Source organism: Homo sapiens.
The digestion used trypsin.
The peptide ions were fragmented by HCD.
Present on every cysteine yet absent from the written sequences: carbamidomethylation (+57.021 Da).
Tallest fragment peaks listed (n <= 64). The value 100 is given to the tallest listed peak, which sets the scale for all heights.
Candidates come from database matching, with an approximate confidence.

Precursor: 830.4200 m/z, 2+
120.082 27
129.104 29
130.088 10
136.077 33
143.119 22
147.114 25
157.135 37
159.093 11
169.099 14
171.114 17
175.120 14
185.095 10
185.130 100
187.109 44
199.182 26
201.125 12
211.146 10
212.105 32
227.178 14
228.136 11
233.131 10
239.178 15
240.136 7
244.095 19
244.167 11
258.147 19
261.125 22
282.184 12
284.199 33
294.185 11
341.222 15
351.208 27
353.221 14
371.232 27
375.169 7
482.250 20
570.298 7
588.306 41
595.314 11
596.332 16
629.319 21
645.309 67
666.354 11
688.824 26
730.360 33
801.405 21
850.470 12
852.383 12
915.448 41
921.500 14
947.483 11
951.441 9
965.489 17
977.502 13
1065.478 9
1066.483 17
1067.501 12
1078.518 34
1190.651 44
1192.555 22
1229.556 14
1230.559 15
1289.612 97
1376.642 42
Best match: LAVSPNYNATFMGFK
Posterior probability: 99%
Mods: none
Explained intensity: 66%
Bonds covered: 13 of 14
Measured neutral mass: 1658.825 Da
Order not fixed by the main ion series: L1-A2
Ions assigned: 120.08 F immonium | 129.10 y1-H2O+ | 130.09 y1-NH3+ | 136.08 Y immonium | 143.12 internal AV-CO | 147.11 y1+ | 157.14 a2+ | 169.10 internal VS-H2O | 171.11 internal AV | 185.10 internal SP | 185.13 b2+ | 187.11 internal VS | 212.11 internal PN | 240.14 internal AVS-H2O | 258.15 internal AVS | 284.20 b3+ | 294.19 y2+ | 351.21 y3+ | 353.22 b4-H2O+ | 371.23 b4+ | 375.17 internal PNY | 482.25 y4+ | 629.32 y5+ | 645.31 y11++ | 688.82 y12++ | 730.36 y6+ | 801.41 y7+ | 915.45 y8+ | 1078.52 y9+ | 1192.56 y10+ | 1289.61 y11+ | 1376.64 y12+